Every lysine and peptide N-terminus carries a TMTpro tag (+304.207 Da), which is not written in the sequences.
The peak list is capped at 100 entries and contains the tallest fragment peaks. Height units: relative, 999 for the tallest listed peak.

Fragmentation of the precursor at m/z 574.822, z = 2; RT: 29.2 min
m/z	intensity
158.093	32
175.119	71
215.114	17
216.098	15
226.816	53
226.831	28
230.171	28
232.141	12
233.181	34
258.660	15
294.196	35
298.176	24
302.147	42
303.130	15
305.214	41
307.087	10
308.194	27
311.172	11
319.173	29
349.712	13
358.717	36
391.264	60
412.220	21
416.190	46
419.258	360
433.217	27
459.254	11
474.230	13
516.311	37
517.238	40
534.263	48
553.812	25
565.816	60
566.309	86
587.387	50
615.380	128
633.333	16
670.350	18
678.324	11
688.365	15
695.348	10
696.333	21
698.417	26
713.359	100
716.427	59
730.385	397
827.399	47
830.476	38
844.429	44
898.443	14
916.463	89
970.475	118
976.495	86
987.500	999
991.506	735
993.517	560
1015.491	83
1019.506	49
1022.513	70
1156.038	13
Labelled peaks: y1 175.119; y2 232.141; y3 319.173; y4 433.217; y5 534.263; y6 633.333; y7 730.385; b1 419.258; b2 516.311; b3 615.380; b4 716.427; b5 830.476; y1-17 158.093; y2-17 215.114; y3-17 302.147; y4-17 416.190; y5-17 517.238; y7-17 713.359; b4-18 698.417; a1 391.264; a3 587.387; parent-18^2+ 565.816; parent-17^2+ 566.309; int. PVT 298.176; int. TNS 303.130; int. PVTN 412.220; intact tag 305.214
Plausible peptides:
1. NPVTNSGR | 0.99
Mods: only the fixed ones | Formula: C41[13C]7H82N14[15N]2O16 | Calculated mass: 1147.6270 Da | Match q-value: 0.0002 | Observed mass: 1147.629 Da | Residues whose order the peaks leave open: none

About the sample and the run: Digest: trypsin. Instrument = Orbitrap Fusion Lumos.